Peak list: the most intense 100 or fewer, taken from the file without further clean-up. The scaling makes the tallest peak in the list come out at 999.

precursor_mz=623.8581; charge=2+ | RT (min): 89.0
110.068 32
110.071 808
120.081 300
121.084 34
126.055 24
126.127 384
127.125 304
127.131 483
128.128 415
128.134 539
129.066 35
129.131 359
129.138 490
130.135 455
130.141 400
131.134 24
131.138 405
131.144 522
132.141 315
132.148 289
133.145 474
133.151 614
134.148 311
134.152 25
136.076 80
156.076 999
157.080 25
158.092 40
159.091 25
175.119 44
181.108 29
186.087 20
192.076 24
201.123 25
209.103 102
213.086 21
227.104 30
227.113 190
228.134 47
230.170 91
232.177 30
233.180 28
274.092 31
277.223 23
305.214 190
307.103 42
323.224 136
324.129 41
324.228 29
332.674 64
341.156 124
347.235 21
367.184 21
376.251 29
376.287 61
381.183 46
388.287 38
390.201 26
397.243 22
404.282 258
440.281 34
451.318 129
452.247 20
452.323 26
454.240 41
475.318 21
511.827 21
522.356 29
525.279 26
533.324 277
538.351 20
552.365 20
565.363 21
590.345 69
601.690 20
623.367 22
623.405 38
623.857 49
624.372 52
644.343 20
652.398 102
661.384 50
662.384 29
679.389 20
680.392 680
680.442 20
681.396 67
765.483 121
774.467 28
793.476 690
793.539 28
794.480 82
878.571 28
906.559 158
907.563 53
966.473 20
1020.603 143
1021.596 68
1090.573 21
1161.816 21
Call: [TMTpro]-VEFLLNAH (0.99)
Modified residues: a TMTpro tag on the N-terminus; Molecular formula: C52[13C]7H92N12[15N]2O15; Theoretical neutral mass: 1245.7042 Da; Precursor error: -2.1 ppm; Share of listed intensity explained: 87%; Source protein: Collagen alpha-3(VI) chain (COL6A3, P12111); Organism: Homo sapiens; Cleavage: one end was not made by the enzyme; Stretches of unproven order: none
What each peak is: 110.071 [Imm-H]; 120.081 [Imm-F]; 121.084 [Imm-F M+1]; 126.127 [reporter]; 127.125 [reporter]; 127.131 [reporter]; 128.128 [reporter]; 128.134 [reporter]; 129.131 [reporter]; 129.138 [reporter]; 130.135 [reporter]; 130.141 [reporter]; 131.134 [reporter]; 131.138 [reporter]; 131.144 [reporter]; 132.141 [reporter]; 132.148 [reporter]; 133.145 [reporter]; 133.151 [reporter]; 134.148 [reporter]; 134.152 [reporter]; 156.076 [y1]; 157.080 [y1 M+1]; 158.092 [internal-NA-CO]; 186.087 [internal-NA]; 209.103 [y2-H2O]; 227.113 [y2]; 228.134 [internal-LN]; 305.214 [cleaved tag]; 324.129 [y3-NH3]; 341.156 [y3]; 376.287 [a1]; 390.201 [internal-EFL]; 404.282 [b1]; 454.240 [y4]; 533.324 [b2]; 623.857 [prec++]; 652.398 [a3]; 680.392 [b3]; 681.396 [b3 M+1]; 765.483 [a4]; 793.476 [b4]; 794.480 [b4 M+1]; 878.571 [a5]; 906.559 [b5]; 907.563 [b5 M+1]; 1020.603 [b6]

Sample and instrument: Sample origin: Homo sapiens. Protease: trypsin. Spectra from Orbitrap Exploris 480, fragmentation method HCD.